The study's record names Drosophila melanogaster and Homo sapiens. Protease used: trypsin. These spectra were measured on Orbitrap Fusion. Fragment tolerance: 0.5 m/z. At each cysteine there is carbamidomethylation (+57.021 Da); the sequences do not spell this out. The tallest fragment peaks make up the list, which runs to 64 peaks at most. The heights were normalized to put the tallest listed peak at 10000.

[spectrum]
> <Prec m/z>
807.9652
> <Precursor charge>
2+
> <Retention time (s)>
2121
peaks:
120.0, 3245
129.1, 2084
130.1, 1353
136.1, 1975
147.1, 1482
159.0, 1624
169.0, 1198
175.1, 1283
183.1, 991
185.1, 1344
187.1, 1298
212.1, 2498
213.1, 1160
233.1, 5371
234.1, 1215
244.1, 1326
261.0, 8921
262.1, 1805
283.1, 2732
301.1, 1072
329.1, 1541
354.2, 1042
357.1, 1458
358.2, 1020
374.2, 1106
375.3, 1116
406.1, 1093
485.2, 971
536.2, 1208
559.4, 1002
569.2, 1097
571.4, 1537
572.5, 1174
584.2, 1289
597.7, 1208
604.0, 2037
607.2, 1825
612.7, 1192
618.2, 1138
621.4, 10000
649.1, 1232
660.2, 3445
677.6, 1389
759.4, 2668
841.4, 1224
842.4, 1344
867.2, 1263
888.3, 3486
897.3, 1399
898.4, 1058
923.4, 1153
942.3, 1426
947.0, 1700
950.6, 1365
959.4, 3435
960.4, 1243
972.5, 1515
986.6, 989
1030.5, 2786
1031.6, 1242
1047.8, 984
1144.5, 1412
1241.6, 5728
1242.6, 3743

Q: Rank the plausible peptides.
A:
#1 FLIPNAAEVTALISR (99%)

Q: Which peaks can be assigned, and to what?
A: 175.1 is y1, 233.1 is a2, 261.0 is b2, 357.1 is y3-H2O or b3-NH3, 374.2 is b3, 559.4 is y5, 621.4 is y12²⁺, 660.2 is y6, 759.4 is y7, 888.3 is y8, 959.4 is y9, 960.4 is y9 M+1, 1030.5 is y10, 1031.6 is y10 M+1, 1144.5 is y11, 1241.6 is y12, 1242.6 is y12 M+1

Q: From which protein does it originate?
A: TBC1 domain family member 23 (TBC1D23, Q9VPW9, Drosophila melanogaster), residues 665 to 679.

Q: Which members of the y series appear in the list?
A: y1, y5, y6, y7, y8, y9, y10, y11 and y12.